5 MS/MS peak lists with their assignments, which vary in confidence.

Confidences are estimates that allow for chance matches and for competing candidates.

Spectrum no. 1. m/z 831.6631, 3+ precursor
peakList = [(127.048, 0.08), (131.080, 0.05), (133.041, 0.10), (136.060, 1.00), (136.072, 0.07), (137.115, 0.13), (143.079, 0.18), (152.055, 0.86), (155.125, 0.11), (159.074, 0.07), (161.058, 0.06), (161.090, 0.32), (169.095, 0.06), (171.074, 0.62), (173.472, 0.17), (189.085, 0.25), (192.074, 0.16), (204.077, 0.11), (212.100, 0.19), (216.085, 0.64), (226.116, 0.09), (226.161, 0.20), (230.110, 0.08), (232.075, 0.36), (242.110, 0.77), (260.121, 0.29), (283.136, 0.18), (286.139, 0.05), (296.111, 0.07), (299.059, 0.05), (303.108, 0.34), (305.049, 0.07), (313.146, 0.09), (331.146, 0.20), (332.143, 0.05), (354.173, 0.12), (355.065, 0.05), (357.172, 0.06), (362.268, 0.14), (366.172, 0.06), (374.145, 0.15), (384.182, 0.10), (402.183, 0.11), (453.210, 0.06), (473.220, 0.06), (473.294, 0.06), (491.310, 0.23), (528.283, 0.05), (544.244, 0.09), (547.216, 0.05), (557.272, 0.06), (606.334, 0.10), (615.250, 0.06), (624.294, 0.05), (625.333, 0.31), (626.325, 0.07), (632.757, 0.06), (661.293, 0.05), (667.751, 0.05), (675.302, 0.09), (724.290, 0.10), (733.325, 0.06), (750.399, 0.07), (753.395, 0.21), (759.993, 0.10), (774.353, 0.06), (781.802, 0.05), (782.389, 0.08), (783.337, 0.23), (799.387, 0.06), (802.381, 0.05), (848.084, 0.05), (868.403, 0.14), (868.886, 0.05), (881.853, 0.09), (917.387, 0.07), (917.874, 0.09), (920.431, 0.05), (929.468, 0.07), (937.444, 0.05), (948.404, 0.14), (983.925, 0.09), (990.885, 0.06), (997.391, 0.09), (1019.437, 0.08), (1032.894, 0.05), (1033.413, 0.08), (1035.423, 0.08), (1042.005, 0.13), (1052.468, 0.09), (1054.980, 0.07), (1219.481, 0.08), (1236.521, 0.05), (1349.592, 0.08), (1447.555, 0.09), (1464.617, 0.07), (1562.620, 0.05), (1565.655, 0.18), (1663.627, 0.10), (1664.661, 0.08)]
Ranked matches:
#1 TSAAAC(cam)AVTDLS(ph)DDS(ph)DFDEK(+8)AK(+8) (99%)
What each peak is: 155.13 -> y1 +K(+8); 226.16 -> y2 +A; 362.27 -> y3 +K(+8); 491.31 -> y4 +E; 606.33 -> y5 +D; 753.40 -> y6 +F; 1035.42 -> y8 +S(ph)D; 189.09 -> b2 +TS; 260.12 -> b3 +A; 948.40 -> b10; 137.12 -> y1-H2O; 473.29 -> y4-H2O; 937.44 -> y8-H3PO4; 1052.47 -> y9-H3PO4; 667.75 -> y11-H3PO4++; 724.29 -> y12-H3PO4++; 781.80 -> y13-H3PO4++; 881.85 -> y15-H3PO4++; 917.39 -> y16-H3PO4++; 997.39 -> y17-H3PO4++; 171.07 -> b2-H2O; 242.11 -> b3-H2O; 313.15 -> b4-H2O; 384.18 -> b5-H2O; 615.25 -> b7-H2O; 161.09 -> a2; 212.10 -> internal-SAA-H2O; 230.11 -> internal-SAA; 303.11 -> internal-AAC(cam); 374.15 -> internal-AAAC(cam); 133.04 -> immonium C(cam); 917.87 -> y16-H3PO4++ 13C

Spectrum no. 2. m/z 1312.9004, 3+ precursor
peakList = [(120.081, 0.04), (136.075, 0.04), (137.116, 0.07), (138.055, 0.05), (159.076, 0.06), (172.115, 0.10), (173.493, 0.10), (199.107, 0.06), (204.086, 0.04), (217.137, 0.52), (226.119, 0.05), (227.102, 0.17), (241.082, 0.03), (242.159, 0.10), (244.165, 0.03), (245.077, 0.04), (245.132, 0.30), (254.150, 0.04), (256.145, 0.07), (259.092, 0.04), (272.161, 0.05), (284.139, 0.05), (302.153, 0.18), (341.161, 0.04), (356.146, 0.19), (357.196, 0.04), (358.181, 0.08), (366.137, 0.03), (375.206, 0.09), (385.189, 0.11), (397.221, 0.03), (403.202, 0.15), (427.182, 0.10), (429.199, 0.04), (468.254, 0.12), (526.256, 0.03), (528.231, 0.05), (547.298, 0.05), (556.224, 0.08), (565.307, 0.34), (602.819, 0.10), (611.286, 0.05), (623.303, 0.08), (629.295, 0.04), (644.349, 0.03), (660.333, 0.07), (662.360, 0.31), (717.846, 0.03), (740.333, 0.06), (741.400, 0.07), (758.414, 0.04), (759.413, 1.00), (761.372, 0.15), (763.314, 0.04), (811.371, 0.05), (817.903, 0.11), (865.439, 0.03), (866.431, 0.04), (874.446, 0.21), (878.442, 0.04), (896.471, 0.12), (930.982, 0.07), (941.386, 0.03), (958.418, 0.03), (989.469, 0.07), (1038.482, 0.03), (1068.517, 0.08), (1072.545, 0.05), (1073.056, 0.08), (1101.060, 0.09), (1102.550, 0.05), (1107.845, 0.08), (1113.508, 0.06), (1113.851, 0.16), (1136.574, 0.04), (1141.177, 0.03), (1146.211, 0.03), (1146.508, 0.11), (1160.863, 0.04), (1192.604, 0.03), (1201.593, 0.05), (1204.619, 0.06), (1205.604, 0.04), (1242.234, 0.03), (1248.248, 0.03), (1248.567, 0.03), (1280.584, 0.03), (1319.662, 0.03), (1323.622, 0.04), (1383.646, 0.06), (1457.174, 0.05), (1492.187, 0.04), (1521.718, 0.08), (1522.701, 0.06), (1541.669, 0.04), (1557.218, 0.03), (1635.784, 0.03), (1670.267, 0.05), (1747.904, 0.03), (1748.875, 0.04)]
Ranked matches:
#1 MLGTPEEAES(ph)S(ph)EDEAGPWILLSDDK(+8)GDHPPPPESK(+8) (98%)
What each peak is: 242.16 -> y2 +SK(+8); 468.25 -> y4 +PE; 565.31 -> y5 +P; 662.36 -> y6 +P; 759.41 -> y7 +P; 896.47 -> y8 +H; 1068.52 -> y10 +GD; 1204.62 -> y11 +K(+8); 602.82 -> y11++; 1319.66 -> y12 +D; 660.33 -> y12++; 717.85 -> y13++ +D; 1521.72 -> y14 +S; 817.90 -> y15++ +L; 874.45 -> y16++ +L; 930.98 -> y17++ +I; 1072.55 -> y19++ +PW; 1101.06 -> y20++ +G; 1136.57 -> y21++ +A; 245.13 -> b2 +ML; 302.15 -> b3 +G; 403.20 -> b4 +T; 629.30 -> b6 +PE; 958.42 -> b9 +EAE; 137.12 -> y1-H2O; 226.12 -> y4-NH3++; 547.30 -> y5-H2O; 644.35 -> y6-H2O; 741.40 -> y7-H2O; 526.26 -> y10-NH3++; 865.44 -> y16-H2O++; 1192.60 -> y22-NH3++; 284.14 -> b3-H2O; 385.19 -> b4-H2O; 611.29 -> b6-H2O; 740.33 -> b7-H2O; 811.37 -> b8-H2O; 217.14 -> a2; 375.21 -> a4; 159.08 -> internal-GT; 199.11 -> internal-TP; 227.10 -> internal-PE; 241.08 -> internal-EE-H2O; 245.08 -> internal-ED; 254.15 -> internal-LGT-H2O; 259.09 -> internal-EE; 272.16 -> internal-LGT; 341.16 -> internal-GPW; 356.15 -> internal-PEE; 397.22 -> internal-PWI; 427.18 -> internal-PEEA; 556.22 -> internal-PEEAE; 1073.06 -> y19++ 13C; 1205.60 -> y11 13C; 1522.70 -> y14 13C

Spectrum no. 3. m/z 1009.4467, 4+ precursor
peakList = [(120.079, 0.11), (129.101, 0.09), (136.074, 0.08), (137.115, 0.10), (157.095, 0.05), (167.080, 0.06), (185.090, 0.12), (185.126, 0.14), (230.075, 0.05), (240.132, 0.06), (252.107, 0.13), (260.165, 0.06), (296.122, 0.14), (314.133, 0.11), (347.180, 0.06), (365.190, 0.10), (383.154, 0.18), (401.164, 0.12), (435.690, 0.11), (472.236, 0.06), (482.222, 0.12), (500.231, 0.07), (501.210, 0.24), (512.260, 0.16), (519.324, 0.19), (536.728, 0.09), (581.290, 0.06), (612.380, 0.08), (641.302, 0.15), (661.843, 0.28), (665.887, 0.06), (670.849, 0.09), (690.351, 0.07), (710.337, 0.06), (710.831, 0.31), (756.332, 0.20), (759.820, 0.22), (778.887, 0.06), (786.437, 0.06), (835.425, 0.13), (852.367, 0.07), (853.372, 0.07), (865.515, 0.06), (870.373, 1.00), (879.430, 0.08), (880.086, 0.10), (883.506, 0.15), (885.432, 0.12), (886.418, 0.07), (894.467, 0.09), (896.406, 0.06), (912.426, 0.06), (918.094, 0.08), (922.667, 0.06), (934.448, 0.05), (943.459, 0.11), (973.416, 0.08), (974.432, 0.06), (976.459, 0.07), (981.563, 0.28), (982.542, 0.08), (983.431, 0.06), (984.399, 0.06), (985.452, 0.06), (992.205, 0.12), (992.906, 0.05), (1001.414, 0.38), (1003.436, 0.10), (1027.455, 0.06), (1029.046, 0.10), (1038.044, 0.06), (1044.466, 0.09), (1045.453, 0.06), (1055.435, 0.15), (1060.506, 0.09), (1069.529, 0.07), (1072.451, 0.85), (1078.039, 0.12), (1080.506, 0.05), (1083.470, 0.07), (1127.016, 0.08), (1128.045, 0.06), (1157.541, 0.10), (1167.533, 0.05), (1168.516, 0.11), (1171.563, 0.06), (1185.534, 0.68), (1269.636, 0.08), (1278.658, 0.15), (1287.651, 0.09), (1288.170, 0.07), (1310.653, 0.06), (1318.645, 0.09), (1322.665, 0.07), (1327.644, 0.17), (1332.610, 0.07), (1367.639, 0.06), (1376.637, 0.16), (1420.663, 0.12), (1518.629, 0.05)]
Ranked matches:
#1 HNLFEDNMALPSESVSS(ph)LTDLK(+8)PPTGS(ph)NQAS(ph)PAR(+10)R(+10) (30%)
#2 HNLFEDNMALPSESVS(ph)SLTDLK(+8)PPTGS(ph)NQAS(ph)PAR(+10)R(+10) (25%)
#3 HNLFEDNMALPSESVSS(ph)LTDLK(+8)PPT(ph)GSNQAS(ph)PAR(+10)R(+10) (10%)
#4 HNLFEDNMALPSES(ph)VSSLTDLK(+8)PPTGS(ph)NQAS(ph)PAR(+10)R(+10) (5%)
The doubt is over which residue is modified.
What each peak is (top candidate): 185.13 -> y1 +R(+10); 519.32 -> y4 +PAR(+10); 260.17 -> y4++; 500.23 -> y8++; 1518.63 -> y13; 759.82 -> y13++; 252.11 -> b2 +HN; 365.19 -> b3 +L; 512.26 -> b4 +F; 641.30 -> b5 +E; 756.33 -> b6 +D; 870.37 -> b7 +N; 435.69 -> b7++; 1001.41 -> b8 +M; 501.21 -> b8++; 1072.45 -> b9 +A; 536.73 -> b9++; 1185.53 -> b10 +L; 1420.66 -> y13-H3PO4; 710.83 -> y13-H3PO4++; 778.89 -> y14-H3PO4++; 835.43 -> y15-H3PO4++; 943.46 -> y17-H3PO4++; 1127.02 -> y20-H3PO4++; 1376.64 -> y25-H3PO4++; 347.18 -> b3-H2O; 852.37 -> b7-H2O; 1167.53 -> b10-H2O; 1168.52 -> b10-NH3; 973.42 -> a8; 1044.47 -> a9; 1157.54 -> a10; 157.10 -> internal-PS-CO; 167.08 -> internal-PS-H2O; 185.09 -> internal-PS; 230.08 -> internal-DN; 296.12 -> internal-PSE-H2O; 314.13 -> internal-PSE; 401.16 -> internal-PSES; 120.08 -> immonium F; 853.37 -> b7-H2O 13C; 974.43 -> a8 13C; 1045.45 -> a9 13C

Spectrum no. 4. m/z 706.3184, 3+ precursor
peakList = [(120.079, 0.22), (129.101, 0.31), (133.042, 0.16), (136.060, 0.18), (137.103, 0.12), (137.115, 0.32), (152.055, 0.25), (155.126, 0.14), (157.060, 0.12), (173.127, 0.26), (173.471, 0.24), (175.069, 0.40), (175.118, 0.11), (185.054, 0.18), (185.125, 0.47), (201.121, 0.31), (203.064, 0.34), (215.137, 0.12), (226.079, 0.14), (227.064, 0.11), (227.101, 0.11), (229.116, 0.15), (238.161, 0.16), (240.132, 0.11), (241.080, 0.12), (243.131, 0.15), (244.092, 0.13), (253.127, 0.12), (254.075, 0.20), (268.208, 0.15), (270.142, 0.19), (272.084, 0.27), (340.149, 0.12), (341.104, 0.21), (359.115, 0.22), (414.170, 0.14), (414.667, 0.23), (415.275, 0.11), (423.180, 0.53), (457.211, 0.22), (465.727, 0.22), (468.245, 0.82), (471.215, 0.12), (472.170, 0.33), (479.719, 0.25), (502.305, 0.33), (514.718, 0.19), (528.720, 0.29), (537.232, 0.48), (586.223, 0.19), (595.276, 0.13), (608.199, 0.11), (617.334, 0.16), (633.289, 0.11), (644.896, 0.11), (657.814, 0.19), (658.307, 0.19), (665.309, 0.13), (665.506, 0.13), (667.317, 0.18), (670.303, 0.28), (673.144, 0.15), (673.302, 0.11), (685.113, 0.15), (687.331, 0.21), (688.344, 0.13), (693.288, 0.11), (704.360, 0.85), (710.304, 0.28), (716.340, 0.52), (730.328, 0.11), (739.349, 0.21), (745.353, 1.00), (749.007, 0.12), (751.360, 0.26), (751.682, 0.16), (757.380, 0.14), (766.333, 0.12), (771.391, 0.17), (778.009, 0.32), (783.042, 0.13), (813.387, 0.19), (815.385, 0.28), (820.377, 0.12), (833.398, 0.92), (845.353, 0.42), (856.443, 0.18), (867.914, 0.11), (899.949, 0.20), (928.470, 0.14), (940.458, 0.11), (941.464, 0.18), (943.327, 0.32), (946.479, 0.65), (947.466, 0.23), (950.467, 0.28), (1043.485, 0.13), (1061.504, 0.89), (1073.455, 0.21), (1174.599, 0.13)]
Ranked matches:
#1 TK(+8)S(ph)HDDGNIDLESDSFLK(+8) (85%)
#2 T(ph)K(+8)SHDDGNIDLESDSFLK(+8) (15%)
The doubt is over which residue is modified.
What each peak is (top candidate): 155.13 -> y1 +K(+8); 268.21 -> y2 +L; 415.28 -> y3 +F; 502.31 -> y4 +S; 617.33 -> y5 +D; 704.36 -> y6 +S; 833.40 -> y7 +E; 946.48 -> y8 +L; 1061.50 -> y9 +D; 1174.60 -> y10 +I; 238.16 -> b2 +TK(+8); 943.33 -> b8; 472.17 -> b8++; 528.72 -> b9++ +I; 586.22 -> b10++ +D; 137.12 -> y1-H2O; 687.33 -> y6-NH3; 815.39 -> y7-H2O; 928.47 -> y8-H2O; 1043.49 -> y9-H2O; 845.35 -> b8-H3PO4; 423.18 -> b8-H3PO4++; 479.72 -> b9-H3PO4++; 1073.46 -> b10-H3PO4; 537.23 -> b10-H3PO4++; 658.31 -> b12-H3PO4++; 120.08 -> immonium F; 688.34 -> y6-NH3 13C

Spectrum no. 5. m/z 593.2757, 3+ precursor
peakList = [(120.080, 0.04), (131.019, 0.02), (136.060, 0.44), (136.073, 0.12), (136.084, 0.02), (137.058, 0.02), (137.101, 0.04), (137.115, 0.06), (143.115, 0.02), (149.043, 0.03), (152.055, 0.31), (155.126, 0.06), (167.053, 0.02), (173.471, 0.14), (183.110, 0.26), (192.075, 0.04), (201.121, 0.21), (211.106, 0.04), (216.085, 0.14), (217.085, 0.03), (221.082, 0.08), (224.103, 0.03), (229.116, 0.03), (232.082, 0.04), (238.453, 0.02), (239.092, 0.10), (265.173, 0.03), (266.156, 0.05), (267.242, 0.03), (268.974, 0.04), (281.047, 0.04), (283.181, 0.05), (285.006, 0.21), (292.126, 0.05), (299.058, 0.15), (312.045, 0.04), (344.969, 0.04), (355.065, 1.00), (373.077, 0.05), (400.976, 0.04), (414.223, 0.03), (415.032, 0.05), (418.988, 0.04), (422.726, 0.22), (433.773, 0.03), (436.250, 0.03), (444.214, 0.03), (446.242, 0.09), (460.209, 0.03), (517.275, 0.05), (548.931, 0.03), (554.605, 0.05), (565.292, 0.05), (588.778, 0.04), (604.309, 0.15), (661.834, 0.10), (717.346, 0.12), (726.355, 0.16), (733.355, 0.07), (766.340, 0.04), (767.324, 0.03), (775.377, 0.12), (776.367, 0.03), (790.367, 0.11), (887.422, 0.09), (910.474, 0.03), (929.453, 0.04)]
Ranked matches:
#1 EVESR(+10)LS(ph)PGESAYQK(+8) (90%)
#2 EVES(ph)R(+10)LSPGESAYQK(+8) (10%)
The doubt is over which residue is modified.
What each peak is (top candidate): 155.13 -> y1 +K(+8); 283.18 -> y2 +Q; 446.24 -> y3 +Y; 517.28 -> y4 +A; 604.31 -> y5 +S; 733.36 -> y6 +E; 790.37 -> y7 +G; 887.42 -> y8 +P; 444.21 -> y8++; 229.12 -> b2 +EV; 137.12 -> y1-H2O; 265.17 -> y2-H2O; 266.16 -> y2-NH3; 661.83 -> y12-H3PO4++; 726.36 -> y13-H3PO4++; 766.34 -> y13-H2O++; 211.11 -> b2-H2O; 201.12 -> a2; 136.07 -> immonium Y

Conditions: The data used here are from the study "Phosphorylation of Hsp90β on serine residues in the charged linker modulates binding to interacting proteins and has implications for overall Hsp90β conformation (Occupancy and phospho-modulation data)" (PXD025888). Organism: Homo sapiens. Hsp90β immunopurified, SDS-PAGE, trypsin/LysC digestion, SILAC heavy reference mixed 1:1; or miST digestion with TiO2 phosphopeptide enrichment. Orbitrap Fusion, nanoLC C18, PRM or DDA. Spectrometer: Orbitrap Fusion.